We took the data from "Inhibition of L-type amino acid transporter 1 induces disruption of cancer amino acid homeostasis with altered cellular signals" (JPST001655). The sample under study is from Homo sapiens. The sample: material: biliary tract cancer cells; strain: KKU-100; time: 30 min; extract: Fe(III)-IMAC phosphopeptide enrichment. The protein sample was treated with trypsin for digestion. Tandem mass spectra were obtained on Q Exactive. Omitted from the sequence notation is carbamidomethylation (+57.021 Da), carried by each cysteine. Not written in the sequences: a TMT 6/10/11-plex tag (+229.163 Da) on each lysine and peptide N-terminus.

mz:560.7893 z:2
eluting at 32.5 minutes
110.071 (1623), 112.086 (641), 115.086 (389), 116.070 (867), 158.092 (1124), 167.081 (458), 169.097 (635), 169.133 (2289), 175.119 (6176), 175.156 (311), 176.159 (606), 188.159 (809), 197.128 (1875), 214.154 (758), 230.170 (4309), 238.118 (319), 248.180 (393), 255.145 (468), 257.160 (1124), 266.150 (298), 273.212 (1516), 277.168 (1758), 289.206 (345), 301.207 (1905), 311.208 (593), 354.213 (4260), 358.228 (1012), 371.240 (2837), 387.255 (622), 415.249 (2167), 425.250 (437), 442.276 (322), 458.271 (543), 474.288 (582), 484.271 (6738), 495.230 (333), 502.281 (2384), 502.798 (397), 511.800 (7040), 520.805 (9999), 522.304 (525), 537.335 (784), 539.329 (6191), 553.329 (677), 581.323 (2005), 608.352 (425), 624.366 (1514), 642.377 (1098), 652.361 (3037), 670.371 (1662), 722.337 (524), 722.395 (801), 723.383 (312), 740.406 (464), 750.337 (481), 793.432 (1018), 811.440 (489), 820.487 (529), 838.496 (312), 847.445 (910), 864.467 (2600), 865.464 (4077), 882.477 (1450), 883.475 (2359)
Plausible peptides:
* AGGS(+79.97)PAPVR, 0.99
PTMs: phosphorylation on S4
Error: -0.0 ppm
Share of listed intensity explained: 58%
Bond coverage: 7 of 8
Protein match: MAP7 domain-containing protein 1 (MAP7D1, Q3KQU3)
Residues: 396-404
Protein's organism: Homo sapiens
Order not shown by the fragments: P7-V8
What each peak is: 511.80 is p-H3PO4 2+, 484.27 is b(4)-H3PO4, 539.33 is y(5), 175.12 is y(1), 230.17 is tag ion, 354.21 is y(3)-NH3, 652.36 is b(6)-H3PO4, 371.24 is y(3), 169.13 is internal-PV-CO, 415.25 is b(3), 581.32 is b(5)-H3PO4, 301.21 is b(1), 197.13 is internal-PV, 273.21 is a(1), 158.09 is y(1)-NH3, 257.16 is y(2)-NH3, 358.23 is b(2), 722.40 is y(8)-H3PO4, 112.09 is immonium R-NH3, 169.10 is internal-PA, 387.26 is a(3), 522.30 is y(5)-NH3, 722.34 is a(6), 750.34 is b(6), 425.25 is y(4)-NH3, 608.35 is y(6)-H3PO4, 442.28 is y(4), 266.15 is internal-PAP